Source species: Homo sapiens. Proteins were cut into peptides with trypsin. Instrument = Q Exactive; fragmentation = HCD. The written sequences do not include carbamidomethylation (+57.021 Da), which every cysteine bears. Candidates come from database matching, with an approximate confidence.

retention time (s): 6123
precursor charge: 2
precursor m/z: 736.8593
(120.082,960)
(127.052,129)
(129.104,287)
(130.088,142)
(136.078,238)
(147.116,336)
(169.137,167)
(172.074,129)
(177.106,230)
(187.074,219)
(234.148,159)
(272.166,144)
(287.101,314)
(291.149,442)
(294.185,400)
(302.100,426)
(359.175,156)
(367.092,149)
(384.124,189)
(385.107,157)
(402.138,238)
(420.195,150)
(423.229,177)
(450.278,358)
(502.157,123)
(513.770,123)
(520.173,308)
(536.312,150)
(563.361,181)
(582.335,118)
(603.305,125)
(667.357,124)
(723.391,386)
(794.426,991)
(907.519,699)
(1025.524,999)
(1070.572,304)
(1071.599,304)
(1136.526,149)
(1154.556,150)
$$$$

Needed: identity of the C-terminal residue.
K, lysine.

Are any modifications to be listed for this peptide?
No modifications to list.

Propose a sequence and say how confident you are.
{"GGGFEPNFMLFEK": "98%"}

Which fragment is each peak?
immonium F (120.082) | y1-18 (129.104) | y1-17 (130.088) | y1 (147.116) | b3 (172.074) | int(PNF) (359.175) | y3 (423.229) | y4 (536.312) | int(PNFML) (603.305) | y5 (667.357) | y8 (1025.524)

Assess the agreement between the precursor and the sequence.
Theoretical m/z 736.8476; mass error +15.9 ppm.

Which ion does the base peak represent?
The signal at m/z 1025.524 is annotated y8: the last 8 residues (PNFMLFEK), charge 1+.

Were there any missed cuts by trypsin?
Missed sites: 0.

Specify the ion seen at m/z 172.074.
m/z 172.074 = b3; the first 3 residues (GGG), charge 1+.